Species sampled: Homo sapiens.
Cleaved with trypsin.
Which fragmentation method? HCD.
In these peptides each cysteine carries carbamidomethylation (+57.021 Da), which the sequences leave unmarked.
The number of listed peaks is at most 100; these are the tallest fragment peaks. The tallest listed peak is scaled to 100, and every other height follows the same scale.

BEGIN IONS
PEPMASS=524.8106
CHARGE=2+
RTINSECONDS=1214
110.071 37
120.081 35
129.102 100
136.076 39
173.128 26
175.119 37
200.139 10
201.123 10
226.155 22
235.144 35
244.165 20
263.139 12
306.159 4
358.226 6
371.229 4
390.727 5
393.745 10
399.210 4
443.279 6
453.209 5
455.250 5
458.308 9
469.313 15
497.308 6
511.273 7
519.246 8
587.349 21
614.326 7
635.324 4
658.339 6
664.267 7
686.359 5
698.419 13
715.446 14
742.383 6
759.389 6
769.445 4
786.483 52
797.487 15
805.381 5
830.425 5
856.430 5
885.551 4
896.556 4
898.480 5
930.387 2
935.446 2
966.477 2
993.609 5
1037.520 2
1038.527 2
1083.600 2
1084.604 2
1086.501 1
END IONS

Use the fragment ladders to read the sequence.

Precursor: m/z 524.8106; charge: 2+; neutral mass: 1047.607 Da.

y ladder, starting at 19.018 for water plus a proton, read from the C-terminus:
y1 175.119: +156.101 = R
y? 458.308: +283.189 = an unassigned stretch
y? 587.349: +129.041 = E
y? 715.446: +128.097 = K
y? 786.483: +71.037 = A
y? 885.551: +99.068 = V
End of the y ladder to MH+: 163.06 = Y

These steps get as far as YVAKE<gap 283.189>R, leaving the gaps open.

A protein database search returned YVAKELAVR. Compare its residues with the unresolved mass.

The gap of 283.189 is LAV, calculated 283.190.
Its calculated mass is 1047.608 Da, and the precursor gives 1047.607.

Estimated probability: 0.99
Ion assignments: 136.076 imm Y, 175.119 y1, 235.144 a2, 263.139 b2, 358.226 y6²⁺, 371.229 KEL internal, 393.745 y7²⁺, 443.279 y8²⁺, 458.308 y4, 587.349 y5, 698.419 y6-NH3, 715.446 y6, 786.483 y7, 885.551 y8